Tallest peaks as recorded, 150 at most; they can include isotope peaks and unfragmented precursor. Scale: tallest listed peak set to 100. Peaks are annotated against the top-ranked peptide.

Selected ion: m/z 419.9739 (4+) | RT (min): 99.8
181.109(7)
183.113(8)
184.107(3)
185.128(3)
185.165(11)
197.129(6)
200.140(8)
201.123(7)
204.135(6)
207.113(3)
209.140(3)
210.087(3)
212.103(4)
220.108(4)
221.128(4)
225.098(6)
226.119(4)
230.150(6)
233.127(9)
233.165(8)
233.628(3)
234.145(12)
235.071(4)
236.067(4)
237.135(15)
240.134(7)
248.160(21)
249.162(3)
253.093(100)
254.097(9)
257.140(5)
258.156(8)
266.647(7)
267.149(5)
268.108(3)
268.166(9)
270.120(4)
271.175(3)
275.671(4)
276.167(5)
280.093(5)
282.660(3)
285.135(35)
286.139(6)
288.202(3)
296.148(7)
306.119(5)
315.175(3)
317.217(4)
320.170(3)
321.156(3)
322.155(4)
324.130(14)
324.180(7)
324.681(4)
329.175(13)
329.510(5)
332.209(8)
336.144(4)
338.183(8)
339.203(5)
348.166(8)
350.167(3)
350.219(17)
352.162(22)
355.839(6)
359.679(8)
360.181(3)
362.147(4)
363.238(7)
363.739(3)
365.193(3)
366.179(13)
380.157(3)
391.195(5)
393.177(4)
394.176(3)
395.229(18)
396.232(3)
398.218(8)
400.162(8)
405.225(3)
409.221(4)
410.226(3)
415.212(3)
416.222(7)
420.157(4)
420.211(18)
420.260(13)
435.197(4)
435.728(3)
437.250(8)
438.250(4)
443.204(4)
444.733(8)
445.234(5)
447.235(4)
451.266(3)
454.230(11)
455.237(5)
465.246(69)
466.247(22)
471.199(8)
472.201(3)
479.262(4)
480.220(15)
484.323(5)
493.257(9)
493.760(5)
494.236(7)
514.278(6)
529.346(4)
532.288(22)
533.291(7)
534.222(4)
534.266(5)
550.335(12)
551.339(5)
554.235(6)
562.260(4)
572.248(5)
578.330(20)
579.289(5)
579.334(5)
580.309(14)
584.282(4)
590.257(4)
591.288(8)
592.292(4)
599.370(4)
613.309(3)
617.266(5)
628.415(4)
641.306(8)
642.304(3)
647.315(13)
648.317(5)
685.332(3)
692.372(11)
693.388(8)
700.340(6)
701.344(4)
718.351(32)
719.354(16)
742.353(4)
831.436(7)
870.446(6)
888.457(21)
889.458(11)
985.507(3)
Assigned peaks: y2 (248.16), y3 (395.23), y4 (532.29), y4++ (266.65), y5 (647.32), y6 (718.35), y6++ (359.68), y7 (831.44), y7++ (416.22), y8 (888.46), y8++ (444.73), y9 (985.51), y9++ (493.26), y9+++ (329.18), b3 (350.22), b4 (465.25), b4++ (233.13), b5 (578.33), b6 (692.37), y2-H2O (230.15), y4-H2O (514.28), y6-H2O (700.34), y8-H2O (870.45), y8-H2O++ (435.73), b3-H2O (332.21), b4-H2O (447.24), b8-NH3++ (415.21), a2 (185.17), a4 (437.25), a5 (550.34), int PGL (268.17), int ADH (324.13), int PGLA (339.20), int VHD (352.16), int HDI (366.18), int DHF (400.16), int PGLAD (454.23), int ADHF (471.20), int HDIN (480.22), int PGLADH (591.29), b4++ M+1 (233.63), y2 M+1 (249.16), y9+++ M+1 (329.51), y6++ M+1 (360.18), y3 M+1 (396.23), a4 M+1 (438.25), y8++ M+1 (445.23), int PGLAD M+1 (455.24), b4 M+1 (466.25), int ADHF M+1 (472.20), y9++ M+1 (493.76), y4 M+1 (533.29), a5 M+1 (551.34), b5 M+1 (579.33), int PGLADH M+1 (592.29), y5 M+1 (648.32), y6-H2O M+1 (701.34), y6 M+1 (719.35), y8 M+1 (889.46)
Likeliest peptide: LVHDINPGLADHFTK (0.99)
Formula: C76H117N21O22
Theoretical neutral mass: 1675.8682 Da
Mass error: -1.0 ppm
Share of listed intensity explained: 51%
Cleavages seen: 11 of 14
From protein: Protoporphyrinogen oxidase, putative (CT1898, Q8KB91)
Taxon: Chlorobaculum tepidum
Observed mass: 1675.866 Da
Order not fixed by the main ion series: L1-H3, T14-K15

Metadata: The sample material stems from Chlorobaculum tepidum TLS. Recorded for this sample: material: whole cell lysate; time: 20 hours post incubation. Digestion: trypsin. Which fragmentation method? HCD.